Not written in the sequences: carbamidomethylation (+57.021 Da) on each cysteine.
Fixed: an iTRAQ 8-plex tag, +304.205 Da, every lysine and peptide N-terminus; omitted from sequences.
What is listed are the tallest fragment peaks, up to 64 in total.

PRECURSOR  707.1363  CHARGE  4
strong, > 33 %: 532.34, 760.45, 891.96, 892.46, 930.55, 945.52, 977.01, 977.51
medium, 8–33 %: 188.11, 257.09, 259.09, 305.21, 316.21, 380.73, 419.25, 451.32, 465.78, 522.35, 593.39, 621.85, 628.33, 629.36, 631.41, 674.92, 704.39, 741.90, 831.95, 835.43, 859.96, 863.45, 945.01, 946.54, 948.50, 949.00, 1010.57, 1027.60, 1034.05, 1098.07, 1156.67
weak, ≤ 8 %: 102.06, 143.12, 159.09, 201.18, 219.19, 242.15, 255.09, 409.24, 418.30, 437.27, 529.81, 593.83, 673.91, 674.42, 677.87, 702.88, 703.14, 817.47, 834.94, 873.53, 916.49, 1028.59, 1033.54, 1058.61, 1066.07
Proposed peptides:
- NLVQ[+0.9840]IGIGGWQVPRPAVANM[+15.9949]VER: high
Chemical formula: C118[13C]7H205N36[15N]O35S; Calculated monoisotopic mass: 2824.5325 Da; Share of listed intensity explained: 61%; Bonds covered: 12 of 22; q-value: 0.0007; Protein match: Agmatinase (PHATRDRAFT_40880, B7GCN5); Organism: Phaeodactylum tricornutum; Neutral mass: 2824.516 Da
Assigned peaks: 102.06 = immonium E | 159.09 = immonium W | 242.15 = internal-AVA | 305.21 = whole tag | 419.25 = b1 | 532.34 = b2 | 628.33 = y11^2+ | 631.41 = b3 | 677.87 = y12^2+ | 702.88 = prec-NH3^4+ | 703.14 = prec-NH3^4+ isotope | 741.90 = y13^2+ | 760.45 = b4 | 834.94 = y14^2+ | 859.96 = y16-CH4SO^2+ | 863.45 = y15^2+ | 873.53 = b5 | 891.96 = y16^2+ | 892.46 = y16^2+ isotope | 916.49 = y17-CH4SO^2+ | 930.55 = b6 | 945.01 = y18-CH4SO^2+ | 948.50 = y17^2+ | 949.00 = y17^2+ isotope | 977.01 = y18^2+ | 977.51 = y18^2+ isotope | 1033.54 = y19^2+ | 1066.07 = y20-CH4SO^2+ | 1098.07 = y20^2+

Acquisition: The sample under study is from Phaeodactylum tricornutum. Experimental condition: material: cells. The digesting enzyme was trypsin. The spectra were recorded on LTQ Orbitrap Velos.